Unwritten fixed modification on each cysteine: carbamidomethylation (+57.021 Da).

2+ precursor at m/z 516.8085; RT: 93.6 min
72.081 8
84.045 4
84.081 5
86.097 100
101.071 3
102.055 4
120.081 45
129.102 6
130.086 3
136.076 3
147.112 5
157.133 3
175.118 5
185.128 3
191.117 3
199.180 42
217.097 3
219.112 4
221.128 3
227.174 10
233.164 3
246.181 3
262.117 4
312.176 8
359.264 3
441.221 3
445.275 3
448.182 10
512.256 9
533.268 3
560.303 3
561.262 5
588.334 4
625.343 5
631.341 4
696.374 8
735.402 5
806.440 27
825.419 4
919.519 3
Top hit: IIAFNDIVK
Probability: 0.99
PTMs: none | Calculated mass: 1031.6015 Da | Bonds covered: 7 of 8 | Source protein: Glutamate--tRNA ligase (gltX, A0ABN3ZL38) | Position in protein: 164-172 | Precursor neutral mass: 1031.602 Da | Order taken from the database: N5-D6
Interpreted peaks:
| m/z | ion |
|---|---|
| 72.081 | Imm-V |
| 84.081 | Imm-K-NH3 |
| 86.097 | Imm-L/I |
| 120.081 | Imm-F |
| 129.102 | y1-H2O |
| 130.086 | y1-NH3 |
| 147.112 | y1 |
| 157.133 | int. IA-CO |
| 185.128 | int. IA |
| 191.117 | int. AF-CO |
| 199.180 | a2 |
| 219.112 | int. AF |
| 227.174 | b2 |
| 246.181 | y2 |
| 359.264 | y3 |
| 445.275 | b4 |
| 448.182 | int. AFND |
| 588.334 | y5 |
| 735.402 | y6 |
| 806.440 | y7 |
| 919.519 | y8 |
Further peaks fit a co-eluting peptide: FNQAFIEAIAEHR, charge 3, m/z 515.93; its peaks: y1 175.118, b2 262.117, y2 312.176, y3 441.221, y4 512.256, y5 625.343, y6 696.374, y7 825.419

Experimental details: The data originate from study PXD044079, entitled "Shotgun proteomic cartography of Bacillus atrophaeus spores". The origin of the sample is Bacillus atrophaeus ATCC 9372. The sample: strain: ATCC 9372; material: spores; extract: SDS-PAGE single band, trypsin digest. Proteolysis: trypsin. The data come from Q Exactive HF.